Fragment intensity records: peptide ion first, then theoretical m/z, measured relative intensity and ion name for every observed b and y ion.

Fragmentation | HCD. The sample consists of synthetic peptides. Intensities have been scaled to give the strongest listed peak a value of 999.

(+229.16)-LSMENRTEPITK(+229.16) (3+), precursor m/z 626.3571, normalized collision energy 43
343.2543 : 500 <b1>
376.2757 : 659 <y1>
430.2863 : 589 <b2>
477.3234 : 999 <y2>
480.7603 : 150 <b6^2>
537.3295 : 20 <y7^2>
561.3268 : 380 <b3>
590.4075 : 220 <y3>
595.8055 : 150 <b8^2>
644.3318 : 50 <b9^2>
687.4603 : 779 <y4>
690.3694 : 430 <b4>
700.8739 : 30 <b10^2>
724.3925 : 30 <y10^2>
767.9084 : 80 <y11^2>
804.4123 : 160 <b5>
816.5028 : 60 <y5>
917.5505 : 80 <y6>

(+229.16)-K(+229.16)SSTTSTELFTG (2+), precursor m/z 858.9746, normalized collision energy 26
177.0870 : 20 <y2>
324.1554 : 30 <y3>
525.8134 : 10 <b6^2>
576.3373 : 30 <b7^2>
587.4281 : 20 <b1>
640.8585 : 460 <b8^2>
697.4006 : 999 <b9^2>
770.9348 : 869 <b10^2>
821.4586 : 470 <b11^2>
1280.7098 : 40 <b8>
1393.7938 : 30 <b9>

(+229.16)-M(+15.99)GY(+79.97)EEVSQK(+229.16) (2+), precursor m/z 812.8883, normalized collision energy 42
376.2757 : 999 <y1>
377.2056 : 160 <b1>
504.3343 : 480 <y2>
591.3663 : 959 <y3>
690.4348 : 340 <y4>
819.4774 : 160 <y5>
935.3419 : 40 <b5>
948.5200 : 100 <y6>
1191.5496 : 30 <y7>
1248.5710 : 130 <y8>

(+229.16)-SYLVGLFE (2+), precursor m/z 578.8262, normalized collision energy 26
148.0604 : 170 <y1>
295.1288 : 719 <y2>
408.2129 : 10 <y3>
465.2344 : 10 <y4>
480.2656 : 30 <b2>
564.3028 : 10 <y5>
593.3496 : 130 <b3>
692.4180 : 190 <b4>
749.4395 : 679 <b5>
862.5236 : 999 <b6>
1009.5920 : 100 <b7>

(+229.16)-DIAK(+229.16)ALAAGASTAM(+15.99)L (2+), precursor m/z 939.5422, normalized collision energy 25
279.1373 : 270 <y2>
345.1971 : 120 <b1>
350.1744 : 110 <y3>
451.2221 : 70 <y4>
458.2812 : 40 <b2>
529.3184 : 50 <b3>
538.2542 : 70 <y5>
571.3709 : 100 <b7^2>
606.8895 : 150 <b8^2>
609.2913 : 20 <y6>
635.4002 : 90 <b9^2>
666.3127 : 100 <y7>
670.9188 : 280 <b10^2>
714.4348 : 290 <b11^2>
737.3498 : 110 <y8>
764.9586 : 420 <b12^2>
800.4772 : 869 <b13^2>
808.3869 : 80 <y9>
873.9949 : 999 <b14^2>
886.5762 : 80 <b4>
957.6133 : 80 <b5>
992.5081 : 20 <y11>
1070.6974 : 150 <b6>
1141.7345 : 170 <b7>
1212.7716 : 170 <b8>
1269.7931 : 60 <b9>
1340.8302 : 120 <b10>
1427.8622 : 60 <b11>
1528.9099 : 30 <b12>
1533.8872 : 20 <y14>
1599.9470 : 30 <b13>

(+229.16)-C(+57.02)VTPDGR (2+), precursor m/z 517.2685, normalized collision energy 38
175.1190 : 190 <y1>
232.1404 : 999 <y2>
390.2009 : 180 <b1>
444.2201 : 40 <y4>
489.2693 : 140 <b2>
590.3170 : 230 <b3>
644.3362 : 30 <y6>
802.3967 : 450 <b5>
859.4181 : 40 <b6>

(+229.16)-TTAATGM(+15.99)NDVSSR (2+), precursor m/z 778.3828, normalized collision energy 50
175.1190 : 879 <y1>
262.1510 : 280 <y2>
331.2179 : 500 <b1>
349.1830 : 140 <y3>
432.2656 : 480 <b2>
448.2514 : 999 <y4>
503.3027 : 749 <b3>
563.2784 : 80 <y5>
574.3398 : 470 <b4>
675.3875 : 190 <b5>
677.3213 : 110 <y6>
732.4089 : 250 <b6>

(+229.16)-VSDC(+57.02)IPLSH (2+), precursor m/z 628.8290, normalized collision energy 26
156.0768 : 599 <y1>
243.1088 : 428 <y2>
329.2386 : 29 <b1>
453.2456 : 514 <y4>
531.2976 : 143 <b3>
691.3282 : 285 <b4>
726.3604 : 57 <y6>
804.4123 : 999 <b5>
901.4651 : 57 <b6>
1014.5491 : 571 <b7>
1101.5812 : 571 <b8>

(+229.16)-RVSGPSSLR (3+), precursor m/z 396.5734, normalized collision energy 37
175.1190 : 999 <y1>
193.6393 : 240 <b1^2>
280.1635 : 200 <y5^2>
286.6895 : 30 <b3^2>
288.2030 : 70 <y2>
315.2003 : 160 <b4^2>
363.7266 : 60 <b5^2>
375.2350 : 230 <y3>
386.2713 : 70 <b1>
407.2426 : 290 <b6^2>
450.7587 : 300 <b7^2>
462.2671 : 909 <y4>
559.3198 : 430 <y5>
616.3413 : 310 <y6>
629.3932 : 50 <b4>
703.3734 : 290 <y7>
802.4418 : 170 <y8>
813.4780 : 60 <b6>
900.5101 : 60 <b7>

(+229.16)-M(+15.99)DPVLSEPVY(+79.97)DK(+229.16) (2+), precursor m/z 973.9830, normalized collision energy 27
376.2757 : 639 <y1>
377.2056 : 130 <b1>
491.3027 : 60 <y2>
492.2325 : 999 <b2>
688.3537 : 140 <b4>
734.3323 : 70 <y3>
801.4378 : 210 <b5>
888.4698 : 100 <b6>
930.4535 : 549 <y5>
1017.5124 : 300 <b7>
1059.4961 : 80 <y6>
1146.5282 : 270 <y7>
1213.6335 : 40 <b9>
1259.6122 : 160 <y8>
1455.7334 : 669 <y10>
1570.7604 : 90 <y11>
1571.6902 : 160 <b11>

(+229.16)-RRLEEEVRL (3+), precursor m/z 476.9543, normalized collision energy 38
132.1019 : 133 <y1>
271.6898 : 133 <b2^2>
387.2714 : 466 <y3>
392.7532 : 200 <b4^2>
457.2745 : 599 <b5^2>
516.3140 : 133 <y4>
521.7958 : 999 <b6^2>
522.2958 : 533 <y8^2>
571.3300 : 333 <b7^2>
645.3566 : 200 <y5>
774.3992 : 133 <y6>
887.4833 : 133 <y7>

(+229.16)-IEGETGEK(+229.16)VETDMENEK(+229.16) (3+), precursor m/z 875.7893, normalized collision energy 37
343.2543 : 628 <b1>
376.2757 : 999 <y1>
472.2969 : 742 <b2>
505.3183 : 371 <y2>
529.3184 : 171 <b3>
619.3613 : 514 <y3>
651.8689 : 542 <b8^2>
658.3609 : 457 <b4>
701.4031 : 571 <b9^2>
748.4039 : 228 <y4>
759.4086 : 228 <b5>
765.9244 : 400 <b10^2>
816.4301 : 228 <b6>
840.9476 : 200 <y10^2>
873.9617 : 970 <b12^2>
879.4443 : 771 <y5>
905.4689 : 57 <y11^2>
933.9796 : 114 <y12^2>
939.4820 : 143 <b13^2>
945.4727 : 314 <b7>
984.5034 : 200 <y13^2>
994.4713 : 228 <y6>
1004.0033 : 171 <b14^2>
1061.0248 : 143 <b15^2>
1077.5355 : 257 <y15^2>
1095.5189 : 342 <y7>
1125.5460 : 114 <b16^2>
1142.0568 : 285 <y16^2>
1302.7306 : 57 <b8>
1323.6300 : 171 <y9>
1530.8416 : 114 <b10>
1746.9161 : 57 <b12>